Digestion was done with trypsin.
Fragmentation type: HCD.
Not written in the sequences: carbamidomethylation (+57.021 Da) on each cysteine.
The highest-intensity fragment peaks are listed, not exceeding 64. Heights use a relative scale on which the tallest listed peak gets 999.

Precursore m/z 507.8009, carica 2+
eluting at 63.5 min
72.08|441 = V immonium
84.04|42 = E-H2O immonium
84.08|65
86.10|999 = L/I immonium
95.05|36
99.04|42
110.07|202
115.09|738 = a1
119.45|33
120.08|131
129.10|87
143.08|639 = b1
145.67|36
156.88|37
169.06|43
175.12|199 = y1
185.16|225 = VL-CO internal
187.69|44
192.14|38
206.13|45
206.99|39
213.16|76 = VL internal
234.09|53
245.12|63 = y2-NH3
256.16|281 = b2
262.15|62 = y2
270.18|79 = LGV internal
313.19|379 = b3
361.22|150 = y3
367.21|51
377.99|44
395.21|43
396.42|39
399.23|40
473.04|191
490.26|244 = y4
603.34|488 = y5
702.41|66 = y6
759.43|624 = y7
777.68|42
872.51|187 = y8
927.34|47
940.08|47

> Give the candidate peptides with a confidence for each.
[+43.0058]-VLGVLEVSR (0.99)

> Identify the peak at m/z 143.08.
m/z 143.08 corresponds to b1, i.e. the first residue (V), charge 1+.

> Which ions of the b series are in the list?
b1, b2 and b3.

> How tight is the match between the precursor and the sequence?
Since the calculated m/z is 507.8007, the error works out to +0.3 ppm.